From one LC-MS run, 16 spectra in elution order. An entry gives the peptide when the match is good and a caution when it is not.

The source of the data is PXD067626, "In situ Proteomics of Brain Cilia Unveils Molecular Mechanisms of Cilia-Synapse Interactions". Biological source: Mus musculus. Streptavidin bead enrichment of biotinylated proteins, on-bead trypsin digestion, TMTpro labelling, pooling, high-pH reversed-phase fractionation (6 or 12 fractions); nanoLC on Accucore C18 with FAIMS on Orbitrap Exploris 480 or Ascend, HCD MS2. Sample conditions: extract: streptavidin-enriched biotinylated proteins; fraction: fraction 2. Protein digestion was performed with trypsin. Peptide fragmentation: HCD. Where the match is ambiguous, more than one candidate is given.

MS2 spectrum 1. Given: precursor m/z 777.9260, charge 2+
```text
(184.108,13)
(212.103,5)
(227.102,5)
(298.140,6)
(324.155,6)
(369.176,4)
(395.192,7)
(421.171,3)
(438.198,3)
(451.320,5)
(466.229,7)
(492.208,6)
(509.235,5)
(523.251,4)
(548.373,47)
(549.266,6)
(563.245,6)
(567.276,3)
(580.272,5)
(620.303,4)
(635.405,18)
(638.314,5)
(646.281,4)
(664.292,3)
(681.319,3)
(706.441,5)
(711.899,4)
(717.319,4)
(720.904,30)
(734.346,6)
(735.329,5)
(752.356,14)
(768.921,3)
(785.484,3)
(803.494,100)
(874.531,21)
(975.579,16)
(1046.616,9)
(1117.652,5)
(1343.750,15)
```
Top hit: NPPEAATAPASPK[+304.2071]
Confidence in the match: high, 99%
Lower-ranked matches: none
Precursor error: +0.0 ppm
Fragment matches: 184.11 a2, 212.10 b2, 227.10 int. PE, 298.14 int. PEA, 324.16 int. PPE, 369.18 int. PEAA, 395.19 int. PPEA, 421.17 b4-NH3, 438.20 b4, 451.32 y1, 466.23 int. PPEAA, 492.21 b5-NH3, 509.24 b5, 548.37 y2, 563.25 b6-NH3, 567.28 int. PPEAAT, 580.27 b6, 635.41 y3, 664.29 b7-NH3, 681.32 b7, 706.44 y4, 711.90 y12-H2O^2, 720.90 y12^2, 734.35 b8-H2O, 735.33 b8-NH3, 752.36 b8, 768.92 precursor-H2O^2, 785.48 y5-H2O, 803.49 y5, 874.53 y6, 975.58 y7, 1046.62 y8, 1117.65 y9, 1343.75 y11

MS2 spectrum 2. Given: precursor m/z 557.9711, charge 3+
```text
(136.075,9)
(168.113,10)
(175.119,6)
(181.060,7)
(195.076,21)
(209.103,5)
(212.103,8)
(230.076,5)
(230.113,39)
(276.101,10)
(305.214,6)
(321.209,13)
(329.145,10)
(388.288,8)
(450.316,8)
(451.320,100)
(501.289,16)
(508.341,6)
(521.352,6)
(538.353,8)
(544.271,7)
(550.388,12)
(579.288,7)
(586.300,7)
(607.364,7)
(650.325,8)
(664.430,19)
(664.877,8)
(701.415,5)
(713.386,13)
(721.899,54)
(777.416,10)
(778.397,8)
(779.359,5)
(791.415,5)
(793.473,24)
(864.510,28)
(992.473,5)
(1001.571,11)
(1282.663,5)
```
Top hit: TQNDVLHAENVK[+304.2071]
Confidence in the match: high, 99%
Lower-ranked matches: none
Precursor error: +0.1 ppm
Fragment matches: 209.10 int. HA, 212.10 b2-H2O, 230.08 int. ND, 230.11 b2, 305.21 tag ion, 329.15 int. NDV, 451.32 y1, 501.29 y6^2, 550.39 y2, 607.36 y8^2, 664.43 y3, 664.88 y9^2, 713.39 y10-NH3^2, 721.90 y10^2, 777.42 y11-NH3^2, 793.47 y4, 864.51 y5, 1001.57 y6

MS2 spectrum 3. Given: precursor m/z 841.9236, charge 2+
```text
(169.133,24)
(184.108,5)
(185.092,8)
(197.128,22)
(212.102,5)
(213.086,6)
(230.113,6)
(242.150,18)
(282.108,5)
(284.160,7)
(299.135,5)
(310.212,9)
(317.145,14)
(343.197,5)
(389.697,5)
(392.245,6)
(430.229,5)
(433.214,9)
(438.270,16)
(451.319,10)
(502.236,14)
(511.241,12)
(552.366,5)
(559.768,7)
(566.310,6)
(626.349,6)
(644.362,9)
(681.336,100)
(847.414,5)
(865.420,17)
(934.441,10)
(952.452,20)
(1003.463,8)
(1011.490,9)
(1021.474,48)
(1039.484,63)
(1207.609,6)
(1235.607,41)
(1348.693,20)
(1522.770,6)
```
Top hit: [+304.2071]-SSSDPSSSPVLQTS
Confidence in the match: high, 99%
Lower-ranked matches: none
Precursor error: -0.3 ppm
Fragment matches: 169.13 int. PV-CO, 185.09 int. PS, 197.13 int. PV, 212.10 int. QT-H2O, 213.09 int. DP, 230.11 int. QT, 242.15 int. LQ, 284.16 int. SPV, 310.21 int. PVL, 317.15 y3-H2O, 343.20 int. LQT, 392.25 b1, 430.23 y4-H2O, 438.27 int. PVLQ, 566.31 b3, 626.35 y6-H2O, 644.36 y6, 681.34 b4, 847.41 b6-H2O, 865.42 b6, 934.44 b7-H2O, 952.45 b7, 1011.49 a8, 1021.47 b8-H2O, 1039.48 b8, 1207.61 a10, 1235.61 b10, 1348.69 b11

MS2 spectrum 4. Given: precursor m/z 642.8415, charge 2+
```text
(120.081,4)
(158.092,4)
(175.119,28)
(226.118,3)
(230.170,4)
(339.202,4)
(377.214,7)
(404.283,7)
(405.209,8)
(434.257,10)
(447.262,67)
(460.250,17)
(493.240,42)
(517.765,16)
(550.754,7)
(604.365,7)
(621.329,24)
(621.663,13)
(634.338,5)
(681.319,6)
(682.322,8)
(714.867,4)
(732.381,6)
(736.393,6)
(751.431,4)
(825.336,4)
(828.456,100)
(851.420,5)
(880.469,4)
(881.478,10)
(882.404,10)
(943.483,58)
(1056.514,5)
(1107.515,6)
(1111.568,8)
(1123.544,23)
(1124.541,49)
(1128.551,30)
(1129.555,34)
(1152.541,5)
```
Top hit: [+304.2071]-VAEFETER
Confidence in the match: low, 60%
Lower-ranked matches: none
Fragment matches: 120.08 immonium F, 158.09 y1-NH3, 175.12 y1, 404.28 b1, 405.21 y3, 604.37 b3, 681.32 y5, 751.43 b4, 880.47 b5

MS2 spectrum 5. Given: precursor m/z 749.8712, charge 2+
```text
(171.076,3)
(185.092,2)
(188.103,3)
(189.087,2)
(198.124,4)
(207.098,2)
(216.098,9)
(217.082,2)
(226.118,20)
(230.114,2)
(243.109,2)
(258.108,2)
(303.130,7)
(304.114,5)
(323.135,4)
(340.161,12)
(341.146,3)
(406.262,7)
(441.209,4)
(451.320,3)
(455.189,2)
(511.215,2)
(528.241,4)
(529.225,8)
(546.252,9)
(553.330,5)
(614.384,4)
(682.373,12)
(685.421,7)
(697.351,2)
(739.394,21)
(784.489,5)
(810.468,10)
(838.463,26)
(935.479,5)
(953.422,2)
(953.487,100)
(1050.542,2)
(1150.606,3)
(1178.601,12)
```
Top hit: [+304.2071]-TFEGVDPQNTS
Confidence in the match: high, 99%
Lower-ranked matches: none
Precursor error: +0.4 ppm
Fragment matches: 188.10 int. NT-CO, 189.09 y2-H2O, 198.12 int. PQ-CO, 207.10 y2, 216.10 int. NT, 226.12 int. PQ, 243.11 int. QN, 303.13 y3-H2O, 304.11 y3-NH3, 340.16 int. PQN, 341.15 int. DPQ, 406.26 b1, 441.21 int. PQNT, 455.19 int. DPQN, 528.24 y5-H2O, 529.23 y5-NH3, 546.25 y5, 553.33 b2, 682.37 b3, 739.39 b4, 810.47 a5, 838.46 b5, 935.48 b6-H2O, 953.49 b6, 1050.54 b7, 1150.61 a8, 1178.60 b8

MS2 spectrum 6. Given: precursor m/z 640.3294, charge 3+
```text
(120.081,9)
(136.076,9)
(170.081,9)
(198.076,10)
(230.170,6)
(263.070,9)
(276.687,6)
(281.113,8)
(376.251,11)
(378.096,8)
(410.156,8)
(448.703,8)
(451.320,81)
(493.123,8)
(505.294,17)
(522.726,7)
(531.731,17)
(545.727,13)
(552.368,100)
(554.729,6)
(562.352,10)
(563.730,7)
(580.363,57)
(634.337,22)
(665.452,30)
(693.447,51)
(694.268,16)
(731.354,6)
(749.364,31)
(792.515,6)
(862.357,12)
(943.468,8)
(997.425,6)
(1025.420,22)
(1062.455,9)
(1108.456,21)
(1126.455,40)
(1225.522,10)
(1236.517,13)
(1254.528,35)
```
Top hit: [+304.2071]-AEEDM[+15.9949]DDVLEK[+304.2071] picked at isotope +1
Confidence in the match: high, 99%
Lower-ranked matches: none
Fragment matches: 263.07 int. DM[+15.9949], 376.25 b1, 378.10 int. DM[+15.9949]D, 451.32 y1, 493.12 int. DM[+15.9949]DD, 505.29 b2, 562.35 y2-H2O, 580.36 y2, 634.34 b3, 693.45 y3, 731.35 b4-H2O, 749.36 b4, 792.52 y4, 1062.46 b7-CH4SO, 1126.46 b7, 1225.52 b8

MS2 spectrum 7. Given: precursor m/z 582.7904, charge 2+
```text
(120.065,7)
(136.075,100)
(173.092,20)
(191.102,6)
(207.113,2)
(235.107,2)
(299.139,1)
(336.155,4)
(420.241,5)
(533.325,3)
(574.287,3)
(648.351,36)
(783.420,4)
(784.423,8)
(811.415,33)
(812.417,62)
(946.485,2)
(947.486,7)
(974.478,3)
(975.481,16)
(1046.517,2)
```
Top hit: [+304.2071]-DLDYYAT
Confidence in the match: high, 99%
Lower-ranked matches: none
Precursor error: -0.7 ppm
Fragment matches: 120.07 y1, 136.08 immonium Y, 173.09 y2-H2O, 191.10 y2, 207.11 int. YA-CO, 235.11 int. YA, 336.16 y3-H2O, 420.24 b1, 533.33 b2, 648.35 b3, 783.42 a4, 811.42 b4, 946.49 a5, 974.48 b5

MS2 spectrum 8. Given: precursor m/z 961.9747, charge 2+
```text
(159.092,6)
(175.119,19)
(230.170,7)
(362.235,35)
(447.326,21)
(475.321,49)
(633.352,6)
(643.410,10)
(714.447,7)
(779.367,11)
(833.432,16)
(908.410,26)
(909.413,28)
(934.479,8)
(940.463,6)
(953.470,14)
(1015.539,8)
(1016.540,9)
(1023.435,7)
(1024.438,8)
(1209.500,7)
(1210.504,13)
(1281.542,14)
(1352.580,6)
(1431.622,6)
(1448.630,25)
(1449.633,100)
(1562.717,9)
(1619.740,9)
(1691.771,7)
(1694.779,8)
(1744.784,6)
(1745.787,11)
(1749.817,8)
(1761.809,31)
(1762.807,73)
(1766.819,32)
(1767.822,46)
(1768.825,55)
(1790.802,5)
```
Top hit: [+304.2071]-GLPAAGEDETSWTER
Confidence in the match: high, 99%
Lower-ranked matches: none
Precursor error: +0.3 ppm
Fragment matches: 159.09 immonium W, 175.12 y1, 362.24 b1, 447.33 a2, 475.32 b2, 643.41 b4, 714.45 b5, 779.37 y6, 908.41 y7, 909.41 y7 iso1, 1015.54 b8, 1016.54 b8 iso1, 1023.44 y8, 1024.44 y8 iso1, 1209.50 y10, 1448.63 y13

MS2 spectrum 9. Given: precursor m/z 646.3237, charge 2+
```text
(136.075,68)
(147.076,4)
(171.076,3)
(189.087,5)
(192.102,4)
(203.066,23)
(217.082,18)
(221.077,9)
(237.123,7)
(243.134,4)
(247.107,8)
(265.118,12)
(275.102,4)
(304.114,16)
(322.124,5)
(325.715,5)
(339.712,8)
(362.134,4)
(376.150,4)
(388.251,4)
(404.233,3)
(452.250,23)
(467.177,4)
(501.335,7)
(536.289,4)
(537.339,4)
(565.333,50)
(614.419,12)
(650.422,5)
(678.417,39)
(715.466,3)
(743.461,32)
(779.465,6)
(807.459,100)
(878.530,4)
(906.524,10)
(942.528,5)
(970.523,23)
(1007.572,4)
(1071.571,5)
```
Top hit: [+304.2071]-M[+15.9949]LLEYTDS
Confidence in the match: high, 99%
Lower-ranked matches: none
Precursor error: -0.7 ppm
Fragment matches: 136.08 immonium Y, 189.09 int. TD-CO, 203.07 y2-H2O, 217.08 int. TD, 221.08 y2, 237.12 int. YT-CO, 243.13 int. LE, 247.11 int. YT-H2O, 265.12 int. YT, 304.11 y3-H2O, 322.12 y3, 452.25 b1, 467.18 y4-H2O, 501.34 b2-CH4SO, 537.34 a2, 565.33 b2, 614.42 b3-CH4SO, 650.42 a3, 678.42 b3, 743.46 b4-CH4SO, 779.47 a4, 807.46 b4, 906.52 b5-CH4SO, 942.53 a5, 970.52 b5, 1007.57 b6-CH4SO, 1071.57 b6

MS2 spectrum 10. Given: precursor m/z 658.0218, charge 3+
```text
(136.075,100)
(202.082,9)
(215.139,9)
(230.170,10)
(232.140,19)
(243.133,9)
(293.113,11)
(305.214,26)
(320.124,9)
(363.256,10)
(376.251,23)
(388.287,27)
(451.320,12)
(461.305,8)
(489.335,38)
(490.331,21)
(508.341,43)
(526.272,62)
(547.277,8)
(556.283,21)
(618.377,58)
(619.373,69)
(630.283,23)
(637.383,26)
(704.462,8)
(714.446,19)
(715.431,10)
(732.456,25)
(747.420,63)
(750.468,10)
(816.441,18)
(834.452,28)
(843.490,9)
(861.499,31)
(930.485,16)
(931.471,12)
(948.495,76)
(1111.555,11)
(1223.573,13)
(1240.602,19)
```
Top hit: no peptide assigned

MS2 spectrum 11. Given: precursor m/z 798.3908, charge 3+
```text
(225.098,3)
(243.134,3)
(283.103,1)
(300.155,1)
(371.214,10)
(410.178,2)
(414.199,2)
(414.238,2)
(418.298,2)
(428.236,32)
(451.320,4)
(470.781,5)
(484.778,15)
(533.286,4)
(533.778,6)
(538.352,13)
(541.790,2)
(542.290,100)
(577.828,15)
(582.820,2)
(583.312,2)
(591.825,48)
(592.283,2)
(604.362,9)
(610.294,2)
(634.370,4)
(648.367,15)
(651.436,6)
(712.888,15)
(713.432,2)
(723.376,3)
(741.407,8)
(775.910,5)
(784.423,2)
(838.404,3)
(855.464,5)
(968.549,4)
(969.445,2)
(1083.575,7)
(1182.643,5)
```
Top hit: SHNASIIDMGEESENQLSK[+304.2071]
Confidence in the match: fairly high, 90%
Lower-ranked matches: none
Precursor error: +0.2 ppm
Fragment matches: 225.10 b2, 410.18 b4, 451.32 y1, 538.35 y2, 592.28 b6-H2O, 610.29 b6, 651.44 y3, 723.38 b7, 838.40 b8, 969.45 b9

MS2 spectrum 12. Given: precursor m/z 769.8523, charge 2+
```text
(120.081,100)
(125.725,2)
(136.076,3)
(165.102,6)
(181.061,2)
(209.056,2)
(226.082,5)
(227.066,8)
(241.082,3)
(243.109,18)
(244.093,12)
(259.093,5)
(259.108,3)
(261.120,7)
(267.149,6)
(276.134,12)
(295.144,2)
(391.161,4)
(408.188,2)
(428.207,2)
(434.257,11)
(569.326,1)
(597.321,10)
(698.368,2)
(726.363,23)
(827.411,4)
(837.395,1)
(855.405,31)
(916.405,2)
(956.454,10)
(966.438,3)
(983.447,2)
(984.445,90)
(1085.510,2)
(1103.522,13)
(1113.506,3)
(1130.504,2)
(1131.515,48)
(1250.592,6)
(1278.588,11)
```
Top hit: [+304.2071]-EYEEEFFQN
Confidence in the match: high, 99%
Lower-ranked matches: none
Precursor error: +0.2 ppm
Fragment matches: 120.08 immonium F, 136.08 immonium Y, 241.08 int. EE-H2O, 243.11 y2-H2O, 244.09 y2-NH3, 259.09 int. EE, 261.12 y2, 267.15 int. FF-CO, 276.13 int. FQ, 295.14 int. FF, 391.16 y3-NH3, 408.19 y3, 434.26 b1, 569.33 a2, 597.32 b2, 698.37 a3, 726.36 b3, 827.41 a4, 837.40 b4-H2O, 855.41 b4, 956.45 a5, 966.44 b5-H2O, 984.45 b5, 1103.52 a6, 1113.51 b6-H2O, 1131.52 b6, 1250.59 a7, 1278.59 b7

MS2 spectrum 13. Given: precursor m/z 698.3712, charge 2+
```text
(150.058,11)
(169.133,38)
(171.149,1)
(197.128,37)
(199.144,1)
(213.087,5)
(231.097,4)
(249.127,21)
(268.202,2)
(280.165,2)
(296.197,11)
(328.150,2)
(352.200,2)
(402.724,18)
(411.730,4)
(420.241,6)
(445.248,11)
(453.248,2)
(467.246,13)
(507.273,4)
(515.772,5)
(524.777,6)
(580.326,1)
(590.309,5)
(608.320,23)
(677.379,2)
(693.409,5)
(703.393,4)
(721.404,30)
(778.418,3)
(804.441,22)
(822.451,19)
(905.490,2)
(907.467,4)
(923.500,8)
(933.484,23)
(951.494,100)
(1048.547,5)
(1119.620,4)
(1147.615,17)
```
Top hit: [+304.2071]-DSTLTEPVVM
Confidence in the match: high, 99%
Lower-ranked matches: none
Precursor error: -0.7 ppm
Fragment matches: 150.06 y1, 169.13 int. PV-CO, 171.15 int. VV-CO, 197.13 int. PV, 199.14 int. VV, 213.09 int. TE-H2O, 231.10 int. TE, 249.13 y2, 296.20 int. PVV, 328.15 int. TEP, 420.24 b1, 445.25 y4, 507.27 b2, 580.33 a3, 590.31 b3-H2O, 608.32 b3, 693.41 a4, 703.39 b4-H2O, 721.40 b4, 804.44 b5-H2O, 822.45 b5, 923.50 a6, 933.48 b6-H2O, 951.49 b6, 1048.55 b7, 1119.62 a8, 1147.62 b8

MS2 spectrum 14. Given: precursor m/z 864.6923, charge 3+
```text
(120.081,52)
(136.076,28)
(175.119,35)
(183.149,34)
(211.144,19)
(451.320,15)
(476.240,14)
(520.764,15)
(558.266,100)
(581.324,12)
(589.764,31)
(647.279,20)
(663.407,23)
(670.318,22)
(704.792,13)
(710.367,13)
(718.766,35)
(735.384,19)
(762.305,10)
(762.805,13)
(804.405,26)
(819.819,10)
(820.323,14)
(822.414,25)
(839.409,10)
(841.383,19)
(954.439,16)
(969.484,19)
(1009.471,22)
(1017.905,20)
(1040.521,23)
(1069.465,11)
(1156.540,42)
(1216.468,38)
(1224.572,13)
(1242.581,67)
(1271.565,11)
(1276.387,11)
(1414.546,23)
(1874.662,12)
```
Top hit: [+304.2071]-FEEEDDDDDFPAPADGYYR with a sodium ion in place of a proton (+21.982 Da) (unlocalised)
Confidence in the match: fairly high, 90%
Lower-ranked matches: none
Fragment matches: 120.08 immonium F, 136.08 immonium Y, 175.12 y1, 558.27 y4, 581.32 b2, 647.28 y11^2, 704.79 y12^2, 710.37 b3, 762.31 y13^2, 762.81 y13^2 iso1, 819.82 y14^2, 820.32 y14^2 iso1, 839.41 b4, 841.38 y7, 954.44 b5, 1009.47 y9, 1069.47 b6, 1156.54 y10

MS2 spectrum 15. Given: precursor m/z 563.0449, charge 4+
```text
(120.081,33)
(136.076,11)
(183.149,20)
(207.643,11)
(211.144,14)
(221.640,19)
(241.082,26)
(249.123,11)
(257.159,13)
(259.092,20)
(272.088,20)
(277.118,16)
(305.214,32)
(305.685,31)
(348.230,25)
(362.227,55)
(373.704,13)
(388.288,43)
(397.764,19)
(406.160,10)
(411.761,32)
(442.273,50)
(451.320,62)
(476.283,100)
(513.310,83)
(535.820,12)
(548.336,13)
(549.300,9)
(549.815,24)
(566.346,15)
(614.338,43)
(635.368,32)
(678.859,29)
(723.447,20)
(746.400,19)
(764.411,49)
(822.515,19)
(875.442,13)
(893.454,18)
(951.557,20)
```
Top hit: [+304.2071]-HAPLVEFEEEES[-18.0106]DK[+304.2071]
Confidence in the match: low, 60%
Lower-ranked matches: [+304.2071]-HAPLVEFEEEESD[-18.0106]K[+304.2071] [very low, 25%]
Localization is not certain.
Fragment matches under the best match: 120.08 immonium F, 183.15 int. PL-CO, 211.14 int. PL, 221.64 b1^2, 241.08 int. EE-H2O, 249.12 int. EF-CO, 257.16 b2^2, 259.09 int. EE, 277.12 int. EF, 305.21 tag ion, 305.69 b3^2, 362.23 b4^2, 373.70 y4-H2O^2, 406.16 int. EFE, 411.76 b5^2, 442.27 b1, 451.32 y1, 476.28 b6^2, 513.31 b2, 548.34 y2-H2O, 549.82 b7^2, 566.35 y2, 614.34 b8^2, 635.37 y3, 678.86 b9^2, 723.45 b4, 746.40 y4-H2O, 764.41 y4, 822.52 b5, 875.44 y5-H2O, 893.45 y5, 951.56 b6

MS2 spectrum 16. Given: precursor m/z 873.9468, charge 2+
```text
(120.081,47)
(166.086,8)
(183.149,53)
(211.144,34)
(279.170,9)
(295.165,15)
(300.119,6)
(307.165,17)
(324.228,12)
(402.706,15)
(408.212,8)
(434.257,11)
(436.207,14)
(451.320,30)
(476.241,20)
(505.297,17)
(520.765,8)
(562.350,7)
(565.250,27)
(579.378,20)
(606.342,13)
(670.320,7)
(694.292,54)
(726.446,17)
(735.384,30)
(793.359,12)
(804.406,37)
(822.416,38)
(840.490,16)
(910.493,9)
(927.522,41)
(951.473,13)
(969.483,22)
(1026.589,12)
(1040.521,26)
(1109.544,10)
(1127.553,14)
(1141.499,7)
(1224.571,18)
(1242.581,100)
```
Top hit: [+304.2071]-EATESFASDPILY
Confidence in the match: fairly high, 90%
Lower-ranked matches: none
Precursor error: +6.1 ppm
Fragment matches: 120.08 immonium F, 183.15 int. PI-CO, 211.14 int. PI, 295.17 y2, 300.12 int. SDP, 324.23 int. PIL, 434.26 b1, 505.30 b2, 606.34 b3, 735.38 b4, 804.41 b5-H2O, 822.42 b5, 951.47 b6-H2O, 969.48 b6, 1040.52 b7, 1109.54 b8-H2O, 1127.55 b8, 1224.57 b9-H2O, 1242.58 b9